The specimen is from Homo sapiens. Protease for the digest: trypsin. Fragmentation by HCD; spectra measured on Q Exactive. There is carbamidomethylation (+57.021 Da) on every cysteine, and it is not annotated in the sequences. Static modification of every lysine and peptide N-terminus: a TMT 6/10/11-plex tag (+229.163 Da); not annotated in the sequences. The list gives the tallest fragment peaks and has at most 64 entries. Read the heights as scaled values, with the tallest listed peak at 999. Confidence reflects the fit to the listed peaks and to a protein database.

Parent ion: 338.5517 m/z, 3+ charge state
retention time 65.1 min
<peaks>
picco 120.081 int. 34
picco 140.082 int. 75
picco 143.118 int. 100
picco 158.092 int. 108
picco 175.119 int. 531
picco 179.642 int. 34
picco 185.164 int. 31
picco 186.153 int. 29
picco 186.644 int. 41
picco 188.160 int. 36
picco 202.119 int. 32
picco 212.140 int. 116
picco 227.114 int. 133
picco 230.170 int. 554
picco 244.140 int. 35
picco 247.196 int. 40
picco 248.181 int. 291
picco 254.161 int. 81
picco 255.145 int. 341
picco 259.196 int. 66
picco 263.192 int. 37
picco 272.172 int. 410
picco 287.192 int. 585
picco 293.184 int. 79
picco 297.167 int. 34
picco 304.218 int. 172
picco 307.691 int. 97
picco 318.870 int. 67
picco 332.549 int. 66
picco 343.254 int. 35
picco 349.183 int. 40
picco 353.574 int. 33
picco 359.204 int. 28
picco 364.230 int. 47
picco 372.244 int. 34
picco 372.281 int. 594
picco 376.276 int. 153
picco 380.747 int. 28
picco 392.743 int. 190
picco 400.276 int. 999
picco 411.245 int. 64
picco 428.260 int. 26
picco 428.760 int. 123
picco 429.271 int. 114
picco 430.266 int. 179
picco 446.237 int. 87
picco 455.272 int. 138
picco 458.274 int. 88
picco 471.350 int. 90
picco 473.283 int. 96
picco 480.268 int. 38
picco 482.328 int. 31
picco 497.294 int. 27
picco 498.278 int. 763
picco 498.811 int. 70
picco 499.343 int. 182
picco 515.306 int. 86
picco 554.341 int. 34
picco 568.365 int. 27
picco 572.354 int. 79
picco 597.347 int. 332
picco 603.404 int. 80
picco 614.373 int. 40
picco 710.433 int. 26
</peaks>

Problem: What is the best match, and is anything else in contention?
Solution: GIVSRPR 99%

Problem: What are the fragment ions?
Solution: y_1 (175.119) | y_2 (272.172) | y_4 (515.306) | y_5 (614.373) | y_5(2+) (307.691) | y_6(2+) (364.230) | b_1 (287.192) | b_2 (400.276) | b_3 (499.343) | y_1-NH3 (158.092) | y_2-H2O (254.161) | y_2-NH3 (255.145) | y_3-NH3 (411.245) | y_4-H2O (497.294) | y_4-NH3 (498.278) | y_5-NH3 (597.347) | y_6-NH3 (710.433) | b_4-H2O (568.365) | a_1 (259.196) | a_2 (372.281) | a_3 (471.350) | precursor-H2O(3+) (332.549) | internal SR (244.140) | cleaved tag (230.170)

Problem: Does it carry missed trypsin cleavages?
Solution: No missed sites.

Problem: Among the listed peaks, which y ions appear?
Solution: y1, y2, y4, y5 and y6.

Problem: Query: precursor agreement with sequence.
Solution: From the calculated m/z, 338.5521, an error of -1.2 ppm follows.